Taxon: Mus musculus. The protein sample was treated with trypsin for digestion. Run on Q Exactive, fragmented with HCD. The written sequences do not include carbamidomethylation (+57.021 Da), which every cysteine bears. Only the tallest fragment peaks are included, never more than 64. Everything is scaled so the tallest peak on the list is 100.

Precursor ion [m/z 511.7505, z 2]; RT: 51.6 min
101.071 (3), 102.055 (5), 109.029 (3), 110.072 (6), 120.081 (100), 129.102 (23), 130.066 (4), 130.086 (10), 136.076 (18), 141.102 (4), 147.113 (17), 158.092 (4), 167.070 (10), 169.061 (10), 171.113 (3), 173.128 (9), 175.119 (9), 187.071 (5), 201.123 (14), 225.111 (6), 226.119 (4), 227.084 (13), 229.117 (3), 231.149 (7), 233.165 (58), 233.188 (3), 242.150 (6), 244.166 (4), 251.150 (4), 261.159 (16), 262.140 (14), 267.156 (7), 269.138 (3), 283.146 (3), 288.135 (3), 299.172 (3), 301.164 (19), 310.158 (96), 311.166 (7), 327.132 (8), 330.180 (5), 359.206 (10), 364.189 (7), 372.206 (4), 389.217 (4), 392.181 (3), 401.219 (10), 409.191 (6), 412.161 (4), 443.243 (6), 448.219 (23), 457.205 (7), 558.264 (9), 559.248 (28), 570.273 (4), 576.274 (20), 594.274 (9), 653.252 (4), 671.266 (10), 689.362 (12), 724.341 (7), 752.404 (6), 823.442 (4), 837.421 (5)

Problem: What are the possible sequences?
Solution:
  EGFIQWDK, 99%

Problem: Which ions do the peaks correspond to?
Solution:
mz,ion
147.113,y1
262.140,y2
448.219,y3
576.274,y4
689.362,y5
187.071,b2
129.102,y1-H2O
130.086,y1-NH3
558.264,y4-H2O
559.248,y4-NH3
169.061,b2-H2O
102.055,a1
389.217,int(FIQ)
101.071,immonium Q
120.081,immonium F

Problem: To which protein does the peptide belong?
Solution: Cell surface A33 antigen (Gpa33, Q9JKA5), residues 53 to 60.

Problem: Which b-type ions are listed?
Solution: b2.

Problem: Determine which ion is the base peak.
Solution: You are looking at immonium F at m/z 120.081, which corresponds to the immonium ion of phenylalanine.

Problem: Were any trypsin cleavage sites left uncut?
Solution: It has none.